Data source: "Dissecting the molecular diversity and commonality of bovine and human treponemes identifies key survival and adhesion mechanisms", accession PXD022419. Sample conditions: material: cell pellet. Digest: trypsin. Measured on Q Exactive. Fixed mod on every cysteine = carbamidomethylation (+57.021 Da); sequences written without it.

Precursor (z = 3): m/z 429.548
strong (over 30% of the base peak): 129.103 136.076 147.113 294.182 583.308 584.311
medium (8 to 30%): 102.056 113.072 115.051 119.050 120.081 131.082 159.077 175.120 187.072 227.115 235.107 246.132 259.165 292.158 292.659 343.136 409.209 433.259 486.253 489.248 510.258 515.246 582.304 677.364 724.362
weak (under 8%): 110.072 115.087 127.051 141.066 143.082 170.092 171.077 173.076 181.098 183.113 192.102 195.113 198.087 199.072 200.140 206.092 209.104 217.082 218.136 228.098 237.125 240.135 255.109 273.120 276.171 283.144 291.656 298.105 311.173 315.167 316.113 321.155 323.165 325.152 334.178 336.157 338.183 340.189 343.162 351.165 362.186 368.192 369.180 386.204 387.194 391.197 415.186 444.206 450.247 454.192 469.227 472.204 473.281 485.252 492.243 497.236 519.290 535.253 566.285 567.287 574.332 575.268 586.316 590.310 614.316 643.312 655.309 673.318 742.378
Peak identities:
- y(1)+ +K, 147.113
- y(2)+ +F, 294.182
- y(3)+ +N[Deamidated], 409.209
- y(4)+ +T, 510.258
- y(5)+ +Y, 673.318
- b(2)+ +AK, 200.140
- b(4)+ +GE, 386.204
- b(5)+ +E, 515.246
- b(6)+ +V, 614.316
- b(9)++ +YTN[Deamidated], 497.236
- y(1)-H2O+, 129.103
- y(2)-H2O+, 276.171
- y(3)-H2O+, 391.197
- y(4)-H2O+, 492.243
- y(5)-H2O+, 655.309
- b(2)-NH3+, 183.113
- b(3)-NH3+, 240.135
- b(4)-H2O+, 368.192
- b(4)-NH3+, 369.180
- a(6)+, 586.316
- GEE-H2O internal, 298.105
- KGE internal, 315.167
- GEE internal, 316.113
- GEEV internal, 415.186
- KGEE internal, 444.206
- imm E, 102.056
- imm F, 120.081
- imm Y, 136.076
Candidates:
- AKGEEVYTN[Deamidated]FK (confidence 99%)
Formula: C58H87N13O20
Explained intensity: 43%
From protein: (R)-2-hydroxyglutaryl-CoA dehydratase subunit alpha (HMPREF9195_01436, A0AA87TGD5)
Position in protein: 418-428
Measured neutral mass: 1285.622 Da
Residues the ladder does not order: A1-K2, G3-E4